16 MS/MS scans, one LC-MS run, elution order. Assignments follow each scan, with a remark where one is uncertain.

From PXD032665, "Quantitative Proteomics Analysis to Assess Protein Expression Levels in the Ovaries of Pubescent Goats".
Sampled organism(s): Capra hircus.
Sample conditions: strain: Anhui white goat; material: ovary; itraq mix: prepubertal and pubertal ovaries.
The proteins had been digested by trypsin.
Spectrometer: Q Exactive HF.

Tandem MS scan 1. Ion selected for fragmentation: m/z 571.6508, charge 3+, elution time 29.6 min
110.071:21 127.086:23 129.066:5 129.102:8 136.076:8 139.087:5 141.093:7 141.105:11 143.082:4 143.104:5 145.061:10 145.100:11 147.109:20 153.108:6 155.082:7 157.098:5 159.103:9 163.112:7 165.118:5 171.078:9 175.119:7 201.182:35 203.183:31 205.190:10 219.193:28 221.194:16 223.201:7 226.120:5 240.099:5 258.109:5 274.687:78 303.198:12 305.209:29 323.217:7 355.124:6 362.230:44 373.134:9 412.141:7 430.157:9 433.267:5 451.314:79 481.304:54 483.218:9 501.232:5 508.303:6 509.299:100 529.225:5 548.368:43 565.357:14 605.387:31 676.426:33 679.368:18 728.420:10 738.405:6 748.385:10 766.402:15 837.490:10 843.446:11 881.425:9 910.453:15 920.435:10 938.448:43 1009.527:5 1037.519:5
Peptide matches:
  [+304.2054]-GFP[+15.9949]GSDGVAGPK[+304.2054] (75%)
Peaks accounted for: [(451.314, "y1 +K[+304.2054]"), (548.368, "y2 +P"), (274.687, "y2²⁺"), (605.387, "y3 +G"), (303.198, "y3²⁺"), (676.426, "y4 +A"), (362.230, "b1 +[+304.2054]-G"), (509.299, "b2 +F"), (679.368, "b4 +P[+15.9949]G"), (766.402, "b5 +S"), (881.425, "b6 +D"), (938.448, "b7 +G"), (1037.519, "b8 +V"), (748.385, "b5-H2O"), (920.435, "b7-H2O"), (481.304, "a2"), (738.405, "a5"), (910.453, "a7"), (127.086, "internal GP-CO"), (129.066, "internal AG"), (129.102, "internal GV-CO"), (145.061, "internal GS"), (155.082, "internal GP"), (157.098, "internal GV"), (240.099, "internal P[+15.9949]GS-H2O"), (258.109, "internal P[+15.9949]GS"), (373.134, "internal P[+15.9949]GSD"), (430.157, "internal P[+15.9949]GSDG"), (529.225, "internal P[+15.9949]GSDGV"), (305.209, "whole tag")]

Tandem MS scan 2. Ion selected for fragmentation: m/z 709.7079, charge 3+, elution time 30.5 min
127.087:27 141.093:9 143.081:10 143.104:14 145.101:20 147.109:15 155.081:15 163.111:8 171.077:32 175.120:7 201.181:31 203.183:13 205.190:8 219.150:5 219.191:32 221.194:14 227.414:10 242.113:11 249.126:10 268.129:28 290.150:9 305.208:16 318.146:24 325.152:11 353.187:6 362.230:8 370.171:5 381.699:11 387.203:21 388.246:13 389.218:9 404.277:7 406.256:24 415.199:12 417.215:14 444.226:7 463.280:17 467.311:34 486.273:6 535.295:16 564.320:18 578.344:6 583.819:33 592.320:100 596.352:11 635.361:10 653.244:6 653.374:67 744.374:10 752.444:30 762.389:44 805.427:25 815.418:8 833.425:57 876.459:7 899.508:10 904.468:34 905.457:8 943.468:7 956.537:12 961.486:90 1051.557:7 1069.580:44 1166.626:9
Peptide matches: no peptide assigned

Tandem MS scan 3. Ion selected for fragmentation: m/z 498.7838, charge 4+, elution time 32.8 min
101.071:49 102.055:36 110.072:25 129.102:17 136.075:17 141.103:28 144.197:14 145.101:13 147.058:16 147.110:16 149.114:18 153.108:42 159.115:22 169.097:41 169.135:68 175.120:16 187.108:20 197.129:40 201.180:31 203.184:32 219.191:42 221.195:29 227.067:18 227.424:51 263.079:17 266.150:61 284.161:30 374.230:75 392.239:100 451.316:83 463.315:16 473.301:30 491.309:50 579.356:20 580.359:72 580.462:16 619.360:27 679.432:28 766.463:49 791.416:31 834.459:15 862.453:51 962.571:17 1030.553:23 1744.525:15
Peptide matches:
  [+304.2054]-SVQN[+0.9840]GAPAPVSVEK[+304.2054] (95%)
Peaks accounted for: [(451.316, "y1 +K[+304.2054]"), (580.359, "y2 +E"), (679.432, "y3 +V"), (766.463, "y4 +S"), (962.571, "y6 +PV"), (392.239, "b1 +[+304.2054]-S"), (491.309, "b2 +V"), (619.360, "b3 +Q"), (791.416, "b5 +N[+0.9840]G"), (862.453, "b6 +A"), (1030.553, "b8 +PA"), (473.301, "b2-H2O"), (463.315, "a2"), (834.459, "a6"), (266.150, "internal PAP"), (284.161, "internal PVS"), (101.071, "Imm-Q"), (102.055, "Imm-E")]

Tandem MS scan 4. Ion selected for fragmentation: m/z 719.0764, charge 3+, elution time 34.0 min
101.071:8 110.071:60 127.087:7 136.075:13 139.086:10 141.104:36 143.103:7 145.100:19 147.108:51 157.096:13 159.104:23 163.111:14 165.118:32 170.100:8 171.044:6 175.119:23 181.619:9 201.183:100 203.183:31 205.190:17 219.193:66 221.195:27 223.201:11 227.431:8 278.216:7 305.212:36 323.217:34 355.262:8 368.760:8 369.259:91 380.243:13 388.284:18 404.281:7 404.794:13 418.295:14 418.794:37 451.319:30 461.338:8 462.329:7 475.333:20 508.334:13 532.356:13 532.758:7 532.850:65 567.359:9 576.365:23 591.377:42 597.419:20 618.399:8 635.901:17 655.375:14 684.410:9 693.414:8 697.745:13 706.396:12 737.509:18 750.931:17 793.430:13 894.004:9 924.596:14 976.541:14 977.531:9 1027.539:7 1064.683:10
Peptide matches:
  [+304.2054]-K[+304.2054]VLDSFSN[+0.9840]GM[+15.9949]K[+304.2054] (90%)
Peaks accounted for: [(451.319, "y1 +K[+304.2054]"), (655.375, "y3 +GM[+15.9949]"), (737.509, "b1 +[+304.2054]-K[+304.2054]"), (369.259, "b1²⁺"), (418.794, "b2²⁺ +V"), (475.333, "b3²⁺ +L"), (1064.683, "b4 +D"), (532.850, "b4²⁺"), (576.365, "b5²⁺ +S"), (693.414, "b7²⁺ +FS"), (750.931, "b8²⁺ +N[+0.9840]"), (591.377, "y3-CH4SO"), (793.430, "y5-CH4SO"), (1027.539, "y7-CH4SO"), (567.359, "b5-H2O²⁺"), (684.410, "b7-H2O²⁺"), (697.745, "prec-CH4SO³⁺"), (305.212, "whole tag")]

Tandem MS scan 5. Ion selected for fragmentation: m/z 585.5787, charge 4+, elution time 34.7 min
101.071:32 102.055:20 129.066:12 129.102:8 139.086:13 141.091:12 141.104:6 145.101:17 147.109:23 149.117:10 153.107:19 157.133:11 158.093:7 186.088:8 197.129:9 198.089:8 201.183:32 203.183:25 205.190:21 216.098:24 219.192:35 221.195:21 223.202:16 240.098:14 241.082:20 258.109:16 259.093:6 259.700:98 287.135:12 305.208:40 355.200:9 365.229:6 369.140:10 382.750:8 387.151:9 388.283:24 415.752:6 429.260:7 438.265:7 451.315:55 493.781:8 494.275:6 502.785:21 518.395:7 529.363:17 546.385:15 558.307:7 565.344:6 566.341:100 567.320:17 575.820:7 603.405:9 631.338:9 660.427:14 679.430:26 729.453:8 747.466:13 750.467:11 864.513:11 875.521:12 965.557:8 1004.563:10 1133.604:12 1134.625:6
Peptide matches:
  K[+304.2054]LGGSQEEQITNAIDK[+304.2054] (95%)
Peaks accounted for: [(451.315, "y1 +K[+304.2054]"), (566.341, "y2 +D"), (679.430, "y3 +I"), (750.467, "y4 +A"), (864.513, "y5 +N"), (965.557, "y6 +T"), (546.385, "b2 +K[+304.2054]L"), (603.405, "b3 +G"), (660.427, "b4 +G"), (747.466, "b5 +S"), (875.521, "b6 +Q"), (438.265, "b6²⁺"), (1004.563, "b7 +E"), (502.785, "b7²⁺"), (1133.604, "b8 +E"), (567.320, "b8²⁺"), (631.338, "b9²⁺ +Q"), (529.363, "b2-NH3"), (729.453, "b5-H2O"), (365.229, "b5-H2O²⁺"), (429.260, "b6-H2O²⁺"), (493.781, "b7-H2O²⁺"), (494.275, "b7-NH3²⁺"), (558.307, "b8-H2O²⁺"), (518.395, "a2"), (287.135, "internal TNA"), (369.140, "internal QEE-H2O"), (387.151, "internal QEE"), (101.071, "Imm-Q"), (102.055, "Imm-E")]

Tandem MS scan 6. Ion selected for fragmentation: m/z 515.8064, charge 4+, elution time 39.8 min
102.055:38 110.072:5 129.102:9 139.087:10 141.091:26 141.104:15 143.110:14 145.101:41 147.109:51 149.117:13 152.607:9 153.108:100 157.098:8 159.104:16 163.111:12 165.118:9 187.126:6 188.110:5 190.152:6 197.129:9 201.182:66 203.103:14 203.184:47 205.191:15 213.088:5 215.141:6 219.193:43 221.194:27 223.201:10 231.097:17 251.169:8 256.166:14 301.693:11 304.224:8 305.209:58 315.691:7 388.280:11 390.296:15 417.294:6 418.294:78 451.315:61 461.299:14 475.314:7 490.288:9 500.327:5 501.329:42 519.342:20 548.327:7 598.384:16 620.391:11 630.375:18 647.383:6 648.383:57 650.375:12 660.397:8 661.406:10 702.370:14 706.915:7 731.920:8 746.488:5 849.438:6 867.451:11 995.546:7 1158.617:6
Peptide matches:
  [+304.2054]-ITEIK[+304.2054]D[-18.0106]GDFK[+304.2054] (50%)
  [+304.2054]-ITEIK[+304.2054]DGD[-18.0106]FK[+304.2054] (35%)
The doubt is over which residue is modified.
Peaks accounted for for the leading candidate: [(451.315, "y1 +K[+304.2054]"), (598.384, "y2 +F"), (867.451, "y5 +D[-18.0106]GD"), (650.375, "y6²⁺ +K[+304.2054]"), (706.915, "y7²⁺ +I"), (418.294, "b1 +[+304.2054]-I"), (519.342, "b2 +T"), (648.383, "b3 +E"), (731.920, "b8²⁺"), (849.438, "y5-H2O"), (501.329, "b2-H2O"), (630.375, "b3-H2O"), (390.296, "a1"), (620.391, "a3"), (702.370, "internal K[+304.2054]D[-18.0106]GD"), (102.055, "Imm-E"), (305.209, "whole tag")]

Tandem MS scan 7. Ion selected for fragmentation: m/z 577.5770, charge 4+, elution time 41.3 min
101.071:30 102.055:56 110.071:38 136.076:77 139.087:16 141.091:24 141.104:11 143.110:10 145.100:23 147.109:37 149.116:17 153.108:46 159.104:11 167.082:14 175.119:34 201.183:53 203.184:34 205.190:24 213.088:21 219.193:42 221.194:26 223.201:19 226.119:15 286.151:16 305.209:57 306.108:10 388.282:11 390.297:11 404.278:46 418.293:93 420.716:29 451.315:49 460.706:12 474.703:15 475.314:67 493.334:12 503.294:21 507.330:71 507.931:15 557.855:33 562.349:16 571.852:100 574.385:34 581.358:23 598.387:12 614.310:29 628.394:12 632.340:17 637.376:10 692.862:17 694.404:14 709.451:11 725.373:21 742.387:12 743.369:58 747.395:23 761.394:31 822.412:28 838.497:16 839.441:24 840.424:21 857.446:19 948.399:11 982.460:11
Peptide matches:
  [+304.2054]-LYK[+304.2054]ELPDPQ[-17.0265]ESIQR (65%)
Peaks accounted for: [(175.119, "y1 +R"), (503.294, "y4 +SIQ"), (632.340, "y5 +E"), (743.369, "y6 +Q[-17.0265]"), (840.424, "y7 +P"), (420.716, "y7²⁺"), (418.293, "b1 +[+304.2054]-L"), (581.358, "b2 +Y"), (507.330, "b3²⁺ +K[+304.2054]"), (571.852, "b4²⁺ +E"), (628.394, "b5²⁺ +L"), (286.151, "y2-NH3"), (822.412, "y7-H2O"), (390.297, "a1"), (838.497, "internal YK[+304.2054]EL"), (101.071, "Imm-Q"), (102.055, "Imm-E"), (136.076, "Imm-Y")]

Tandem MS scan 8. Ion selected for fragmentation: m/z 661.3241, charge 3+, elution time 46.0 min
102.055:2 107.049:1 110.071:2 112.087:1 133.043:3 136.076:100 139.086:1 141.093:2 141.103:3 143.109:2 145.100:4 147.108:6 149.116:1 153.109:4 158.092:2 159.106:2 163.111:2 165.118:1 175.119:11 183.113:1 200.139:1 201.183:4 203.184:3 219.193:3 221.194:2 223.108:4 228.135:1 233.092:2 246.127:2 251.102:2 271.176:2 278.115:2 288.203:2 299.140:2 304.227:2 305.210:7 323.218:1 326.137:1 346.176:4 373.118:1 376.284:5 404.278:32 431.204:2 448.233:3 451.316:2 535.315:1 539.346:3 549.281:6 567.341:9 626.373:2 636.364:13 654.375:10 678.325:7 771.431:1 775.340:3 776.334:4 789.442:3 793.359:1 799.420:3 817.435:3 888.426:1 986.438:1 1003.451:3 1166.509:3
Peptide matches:
  [+304.2054]-VYS[-18.0106]YYNLDETC[+57.0215]IR (45%)
  [+304.2054]-VYSYYNLD[-18.0106]ETC[+57.0215]IR (30%)
The doubt is over which residue is modified.
Peaks accounted for for the leading candidate: [(175.119, "y1 +R"), (288.203, "y2 +I"), (448.233, "y3 +C[+57.0215]"), (549.281, "y4 +T"), (678.325, "y5 +E"), (793.359, "y6 +D"), (404.278, "b1 +[+304.2054]-V"), (567.341, "b2 +Y"), (636.364, "b3 +S[-18.0106]"), (799.420, "b4 +Y"), (158.092, "y1-NH3"), (271.176, "y2-NH3"), (431.204, "y3-NH3"), (775.340, "y6-H2O"), (776.334, "y6-NH3"), (888.426, "y7-H2O"), (1003.451, "y8-NH3"), (1166.509, "y9-NH3"), (376.284, "a1"), (539.346, "a2"), (771.431, "a4"), (200.139, "internal NL-CO"), (228.135, "internal NL"), (233.092, "internal YS[-18.0106]"), (278.115, "internal YN"), (102.055, "Imm-E"), (112.087, "Imm-R-NH3"), (133.043, "Imm-C(cam)"), (136.076, "Imm-Y"), (305.210, "whole tag")]

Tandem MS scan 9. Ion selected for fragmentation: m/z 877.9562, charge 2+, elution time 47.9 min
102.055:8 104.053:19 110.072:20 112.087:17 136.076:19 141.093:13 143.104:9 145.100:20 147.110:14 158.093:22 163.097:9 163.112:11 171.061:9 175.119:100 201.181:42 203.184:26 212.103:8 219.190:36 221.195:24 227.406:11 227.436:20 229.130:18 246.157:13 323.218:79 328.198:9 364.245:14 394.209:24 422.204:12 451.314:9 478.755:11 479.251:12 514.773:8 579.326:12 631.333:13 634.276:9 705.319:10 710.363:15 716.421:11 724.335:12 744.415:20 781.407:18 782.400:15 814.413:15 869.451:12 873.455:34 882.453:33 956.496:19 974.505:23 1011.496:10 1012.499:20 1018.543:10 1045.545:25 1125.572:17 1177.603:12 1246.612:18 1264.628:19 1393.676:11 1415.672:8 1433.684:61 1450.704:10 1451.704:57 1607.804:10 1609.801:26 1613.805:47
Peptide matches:
  [+304.2054]-Q[-17.0265]QSLETAMSFVAR (35%)
  [+304.2054]-QQ[-17.0265]SLETAMSFVAR (35%)
The doubt is over which residue is modified.
Peaks accounted for for the leading candidate: [(175.119, "y1 +R"), (246.157, "y2 +A"), (579.326, "y5 +SFV"), (710.363, "y6 +M"), (781.407, "y7 +A"), (882.453, "y8 +T"), (1011.496, "y9 +E"), (631.333, "b3 +[+304.2054]-Q[-17.0265]QS"), (744.415, "b4 +L"), (873.455, "b5 +E"), (974.505, "b6 +T"), (1045.545, "b7 +A"), (158.093, "y1-NH3"), (229.130, "y2-NH3"), (328.198, "y3-NH3"), (956.496, "b6-H2O"), (1246.612, "b9-NH3"), (1393.676, "b10-NH3"), (716.421, "a4"), (869.451, "prec-NH3²⁺"), (102.055, "Imm-E"), (104.053, "Imm-M"), (112.087, "Imm-R-NH3")]

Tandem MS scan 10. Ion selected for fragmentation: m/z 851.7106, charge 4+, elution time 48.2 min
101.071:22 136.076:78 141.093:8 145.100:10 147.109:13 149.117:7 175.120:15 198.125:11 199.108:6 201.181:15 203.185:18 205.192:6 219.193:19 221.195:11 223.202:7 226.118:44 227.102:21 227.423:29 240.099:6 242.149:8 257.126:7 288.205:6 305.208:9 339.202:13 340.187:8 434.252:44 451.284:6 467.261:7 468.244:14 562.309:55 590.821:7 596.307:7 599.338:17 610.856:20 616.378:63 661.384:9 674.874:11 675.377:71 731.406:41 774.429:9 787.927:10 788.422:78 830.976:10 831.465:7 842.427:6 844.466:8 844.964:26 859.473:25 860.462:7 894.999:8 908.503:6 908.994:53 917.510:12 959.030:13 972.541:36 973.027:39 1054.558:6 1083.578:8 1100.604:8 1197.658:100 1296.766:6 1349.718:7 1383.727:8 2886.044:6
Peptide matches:
  [+304.2054]-EQPEK[+304.2054]EPELQQYVPQLQN[+0.9840]NTILR (98%)
Peaks accounted for: [(175.120, "y1 +R"), (288.205, "y2 +L"), (616.378, "y5 +NTI"), (731.406, "y6 +N[+0.9840]"), (859.473, "y7 +Q"), (972.541, "y8 +L"), (1100.604, "y9 +Q"), (1197.658, "y10 +P"), (599.338, "y10²⁺"), (434.252, "b1 +[+304.2054]-E"), (562.309, "b2 +Q"), (788.422, "b4 +PE"), (610.856, "b5²⁺ +K[+304.2054]"), (675.377, "b6²⁺ +E"), (844.964, "b9²⁺ +PEL"), (908.994, "b10²⁺ +Q"), (973.027, "b11²⁺ +Q"), (1054.558, "b12²⁺ +Y"), (842.427, "y7-NH3"), (1083.578, "y9-NH3"), (590.821, "y10-NH3²⁺"), (198.125, "internal QP-CO"), (199.108, "internal PE-CO"), (226.118, "internal QP"), (227.102, "internal PE"), (242.149, "internal LQ"), (257.126, "internal QQ"), (339.202, "internal PQL"), (340.187, "internal PEL"), (467.261, "internal PQLQ"), (468.244, "internal PELQ"), (596.307, "internal PELQQ"), (101.071, "Imm-Q"), (136.076, "Imm-Y")]

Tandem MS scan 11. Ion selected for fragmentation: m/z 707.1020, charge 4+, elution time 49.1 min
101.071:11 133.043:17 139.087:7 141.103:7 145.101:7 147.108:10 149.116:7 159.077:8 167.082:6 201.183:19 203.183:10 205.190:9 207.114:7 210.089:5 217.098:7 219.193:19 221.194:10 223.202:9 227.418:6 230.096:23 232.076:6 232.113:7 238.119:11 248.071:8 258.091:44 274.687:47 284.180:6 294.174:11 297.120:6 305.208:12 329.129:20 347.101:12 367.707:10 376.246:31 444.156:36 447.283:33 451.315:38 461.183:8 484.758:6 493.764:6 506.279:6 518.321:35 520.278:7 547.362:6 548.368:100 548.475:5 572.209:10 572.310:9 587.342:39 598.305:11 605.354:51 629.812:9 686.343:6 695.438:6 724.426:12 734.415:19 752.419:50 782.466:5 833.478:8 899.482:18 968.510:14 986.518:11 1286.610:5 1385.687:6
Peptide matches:
  [+304.2054]-AAASFFSASC[+57.0215]VPC[+57.0215]ADQS[-18.0106]SFPK[+304.2054] (45%)
  [+304.2054]-AAASFFSAS[-18.0106]C[+57.0215]VPC[+57.0215]ADQSSFPK[+304.2054] (20%)
  [+304.2054]-AAASFFS[-18.0106]ASC[+57.0215]VPC[+57.0215]ADQSSFPK[+304.2054] (10%)
  [+304.2054]-AAASFFSASC[+57.0215]VPC[+57.0215]AD[-18.0106]QSSFPK[+304.2054] (5%)
The doubt is over which residue is modified.
Peaks accounted for for the leading candidate: [(451.315, "y1 +K[+304.2054]"), (548.368, "y2 +P"), (274.687, "y2²⁺"), (695.438, "y3 +F"), (782.466, "y4 +S"), (376.246, "b1 +[+304.2054]-A"), (447.283, "b2 +A"), (518.321, "b3 +A"), (605.354, "b4 +S"), (752.419, "b5 +F"), (899.482, "b6 +F"), (986.518, "b7 +S"), (833.478, "y5-H2O"), (587.342, "b4-H2O"), (734.415, "b5-H2O"), (968.510, "b7-H2O"), (1286.610, "b10-H2O"), (724.426, "a5"), (159.077, "internal AS"), (230.096, "internal PC[+57.0215]-CO"), (248.071, "internal SC[+57.0215]"), (258.091, "internal PC[+57.0215]"), (347.101, "internal C[+57.0215]AD"), (572.209, "internal PC[+57.0215]ADQ"), (101.071, "Imm-Q"), (133.043, "Imm-C(cam)"), (305.208, "whole tag")]

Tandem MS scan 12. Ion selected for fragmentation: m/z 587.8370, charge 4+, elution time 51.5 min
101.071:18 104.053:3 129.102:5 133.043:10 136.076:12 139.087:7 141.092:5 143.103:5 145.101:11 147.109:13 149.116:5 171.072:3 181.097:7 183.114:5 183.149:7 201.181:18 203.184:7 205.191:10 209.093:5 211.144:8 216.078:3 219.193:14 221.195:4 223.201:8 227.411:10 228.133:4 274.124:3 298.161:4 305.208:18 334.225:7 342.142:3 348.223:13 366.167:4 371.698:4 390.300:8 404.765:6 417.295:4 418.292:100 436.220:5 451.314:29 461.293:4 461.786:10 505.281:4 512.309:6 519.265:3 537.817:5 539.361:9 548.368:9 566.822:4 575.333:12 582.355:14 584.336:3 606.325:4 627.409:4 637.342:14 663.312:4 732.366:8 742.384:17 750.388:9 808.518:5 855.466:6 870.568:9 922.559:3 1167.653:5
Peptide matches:
  [+304.2054]-IPT[-18.0106]PLNTSGVQVIC[+57.0215]MK[+304.2054] (85%)
Peaks accounted for: [(451.314, "y1 +K[+304.2054]"), (582.355, "y2 +M"), (742.384, "y3 +C[+57.0215]"), (371.698, "y3²⁺"), (855.466, "y4 +I"), (418.292, "b1 +[+304.2054]-I"), (808.518, "b5"), (922.559, "b6 +N"), (1167.653, "b9 +TSG"), (390.300, "a1"), (101.071, "Imm-Q"), (104.053, "Imm-M"), (133.043, "Imm-C(cam)"), (305.208, "whole tag")]

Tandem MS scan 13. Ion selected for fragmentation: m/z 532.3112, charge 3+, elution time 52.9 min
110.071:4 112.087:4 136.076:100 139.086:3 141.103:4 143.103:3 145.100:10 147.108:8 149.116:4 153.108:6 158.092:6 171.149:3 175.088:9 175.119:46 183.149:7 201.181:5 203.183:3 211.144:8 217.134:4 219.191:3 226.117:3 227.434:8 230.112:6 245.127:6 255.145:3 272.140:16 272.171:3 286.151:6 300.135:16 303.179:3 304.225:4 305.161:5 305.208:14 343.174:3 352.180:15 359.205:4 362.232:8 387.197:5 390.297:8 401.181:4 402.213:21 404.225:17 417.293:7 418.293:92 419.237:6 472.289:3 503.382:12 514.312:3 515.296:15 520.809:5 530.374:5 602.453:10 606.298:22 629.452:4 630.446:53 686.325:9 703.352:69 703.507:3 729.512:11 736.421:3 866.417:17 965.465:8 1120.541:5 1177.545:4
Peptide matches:
  [+304.2054]-LLVVYPW[+15.9949]TQR (75%)
Peaks accounted for: [(175.119, "y1 +R"), (303.179, "y2 +Q"), (404.225, "y3 +T"), (606.298, "y4 +W[+15.9949]"), (703.352, "y5 +P"), (352.180, "y5²⁺"), (866.417, "y6 +Y"), (418.293, "b1 +[+304.2054]-L"), (630.446, "b3 +LV"), (729.512, "b4 +V"), (158.092, "y1-NH3"), (286.151, "y2-NH3"), (387.197, "y3-NH3"), (686.325, "y5-NH3"), (343.174, "y5-H2O²⁺"), (390.297, "a1"), (503.382, "a2"), (602.453, "a3"), (230.112, "internal TQ"), (272.140, "internal PW[+15.9949]-CO"), (300.135, "internal PW[+15.9949]"), (401.181, "internal PW[+15.9949]T"), (112.087, "Imm-R-NH3"), (136.076, "Imm-Y")]

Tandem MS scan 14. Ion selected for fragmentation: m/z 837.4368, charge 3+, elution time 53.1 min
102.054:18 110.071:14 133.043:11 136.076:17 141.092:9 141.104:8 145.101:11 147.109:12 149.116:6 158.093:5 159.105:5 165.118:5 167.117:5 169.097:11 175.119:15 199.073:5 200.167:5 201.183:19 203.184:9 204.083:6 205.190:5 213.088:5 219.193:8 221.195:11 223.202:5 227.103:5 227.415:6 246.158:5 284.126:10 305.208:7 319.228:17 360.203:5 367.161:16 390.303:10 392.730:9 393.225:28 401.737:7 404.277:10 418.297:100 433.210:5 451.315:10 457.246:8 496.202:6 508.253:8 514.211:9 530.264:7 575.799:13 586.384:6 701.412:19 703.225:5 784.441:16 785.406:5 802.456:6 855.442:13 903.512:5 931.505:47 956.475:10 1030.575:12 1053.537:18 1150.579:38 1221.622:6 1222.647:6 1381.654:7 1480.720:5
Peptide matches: no reliable match

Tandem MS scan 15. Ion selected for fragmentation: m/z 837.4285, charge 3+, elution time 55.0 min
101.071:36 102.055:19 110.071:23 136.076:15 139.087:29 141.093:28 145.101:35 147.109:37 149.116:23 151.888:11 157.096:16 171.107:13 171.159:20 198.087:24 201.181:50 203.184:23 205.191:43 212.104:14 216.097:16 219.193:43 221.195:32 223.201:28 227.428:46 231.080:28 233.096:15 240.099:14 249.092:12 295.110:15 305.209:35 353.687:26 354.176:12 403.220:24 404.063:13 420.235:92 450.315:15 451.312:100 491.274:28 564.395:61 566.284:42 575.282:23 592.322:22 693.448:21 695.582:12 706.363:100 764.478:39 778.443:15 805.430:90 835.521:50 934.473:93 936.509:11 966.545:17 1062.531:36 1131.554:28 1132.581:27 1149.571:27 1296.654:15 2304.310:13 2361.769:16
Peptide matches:
  [+304.2054]-N[+0.9840]ATNVEQSFM[+15.9949]TMAAEIK[+304.2054] (85%)
  [+304.2054]-N[+0.9840]ATNVEQSFMTM[+15.9949]AAEIK[+304.2054] (10%)
The doubt is over which residue is modified.
Peaks accounted for for the leading candidate: [(451.312, "y1 +K[+304.2054]"), (564.395, "y2 +I"), (693.448, "y3 +E"), (764.478, "y4 +A"), (835.521, "y5 +A"), (966.545, "y6 +M"), (420.235, "b1 +[+304.2054]-N[+0.9840]"), (491.274, "b2 +A"), (592.322, "b3 +T"), (706.363, "b4 +N"), (805.430, "b5 +V"), (934.473, "b6 +E"), (1062.531, "b7 +Q"), (1149.571, "b8 +S"), (1296.654, "b9 +F"), (1131.554, "b8-H2O"), (198.087, "internal TN-H2O"), (216.097, "internal TN"), (233.096, "internal TM"), (295.110, "internal FM[+15.9949]"), (101.071, "Imm-Q"), (102.055, "Imm-E"), (305.209, "whole tag")]

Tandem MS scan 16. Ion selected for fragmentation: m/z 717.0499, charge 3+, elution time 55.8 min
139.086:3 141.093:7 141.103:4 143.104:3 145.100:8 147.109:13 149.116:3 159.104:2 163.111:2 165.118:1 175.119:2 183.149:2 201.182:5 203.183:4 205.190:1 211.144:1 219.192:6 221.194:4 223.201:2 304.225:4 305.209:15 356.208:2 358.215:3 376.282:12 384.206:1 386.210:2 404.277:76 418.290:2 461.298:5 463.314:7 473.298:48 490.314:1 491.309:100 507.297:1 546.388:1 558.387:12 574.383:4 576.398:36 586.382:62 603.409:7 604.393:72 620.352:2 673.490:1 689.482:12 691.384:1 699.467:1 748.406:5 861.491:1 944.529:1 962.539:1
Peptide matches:
  [+304.2054]-LSDAGITPLFLT[-18.0106]SQEDR (15%)
  [+304.2054]-LSDAGITPLFLTS[-18.0106]QEDR (10%)
  [+304.2054]-LSDAGITPLFLTSQED[-18.0106]R (5%)
The doubt is over which residue is modified.
Peaks accounted for for the leading candidate: [(175.119, "y1 +R"), (418.290, "b1 +[+304.2054]-L"), (620.352, "b3 +SD"), (691.384, "b4 +A"), (748.406, "b5 +G"), (861.491, "b6 +I"), (962.539, "b7 +T"), (944.529, "b7-H2O"), (305.209, "whole tag")]